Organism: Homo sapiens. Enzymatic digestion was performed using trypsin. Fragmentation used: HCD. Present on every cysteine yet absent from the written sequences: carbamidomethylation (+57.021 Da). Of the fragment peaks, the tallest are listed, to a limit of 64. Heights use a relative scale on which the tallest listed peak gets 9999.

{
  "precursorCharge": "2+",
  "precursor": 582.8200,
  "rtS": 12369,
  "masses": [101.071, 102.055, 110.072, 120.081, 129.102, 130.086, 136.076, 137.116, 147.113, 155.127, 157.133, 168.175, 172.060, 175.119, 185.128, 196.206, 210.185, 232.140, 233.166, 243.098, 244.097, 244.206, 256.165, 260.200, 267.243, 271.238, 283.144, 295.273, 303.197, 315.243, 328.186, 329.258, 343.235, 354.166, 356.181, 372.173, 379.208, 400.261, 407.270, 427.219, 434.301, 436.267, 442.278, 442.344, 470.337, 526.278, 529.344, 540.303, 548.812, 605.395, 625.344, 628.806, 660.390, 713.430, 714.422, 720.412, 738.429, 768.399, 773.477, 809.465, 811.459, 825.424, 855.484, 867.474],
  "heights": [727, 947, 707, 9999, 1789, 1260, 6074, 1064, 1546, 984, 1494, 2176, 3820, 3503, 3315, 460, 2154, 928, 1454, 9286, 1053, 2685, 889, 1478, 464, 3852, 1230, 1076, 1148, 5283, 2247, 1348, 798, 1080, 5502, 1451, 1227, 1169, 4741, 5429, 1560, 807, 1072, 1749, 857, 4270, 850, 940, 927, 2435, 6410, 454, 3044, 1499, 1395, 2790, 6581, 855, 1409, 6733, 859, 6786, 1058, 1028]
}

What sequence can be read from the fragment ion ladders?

For the precursor at m/z 582.8200 in charge state 2+, the neutral mass is 1163.625 Da.

With water plus a proton (19.018) as the starting point, the y ladder from the C-terminus reads:
y1 175.119: +156.101 = R
y2 232.140: +57.021 = G
y3 379.208: +147.068 = F
y4 526.278: +147.070 = F
y5 625.344: +99.066 = V
y6 738.429: +113.085 = L/I
y7 809.465: +71.036 = A
Remainder from the last y ion to MH+: 355.17 = an unassigned stretch

We read the b series from the N-terminus, starting from a proton (1.007):
b 172.060: +171.053 = possibly G + N
b 243.098: +71.038 = A
b 356.181: +113.083 = L/I
b 427.219: +71.038 = A
b 540.303: +113.084 = L/I

Combined: [171.053 Da]ALALVFFGR. These steps give only the mass of each gap. Any L could be I.

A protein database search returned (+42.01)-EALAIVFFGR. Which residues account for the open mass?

171.053 Da is (+42.01)-E, whose residues add up to 171.053.
Peptide mass: 1163.634 Da (calculated).

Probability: 0.90
Identified fragments:
immonium E: 102.055
immonium F: 120.081
internal-AL-CO: 157.133
b1: 172.060
y1: 175.119
internal-AL: 185.128
y2: 232.140
b2: 243.098
internal-ALA: 256.165
a3: 328.186
b3: 356.181
y3: 379.208
b4: 427.219
y4: 526.278
b5: 540.303
y5: 625.344
y6: 738.429
y7: 809.465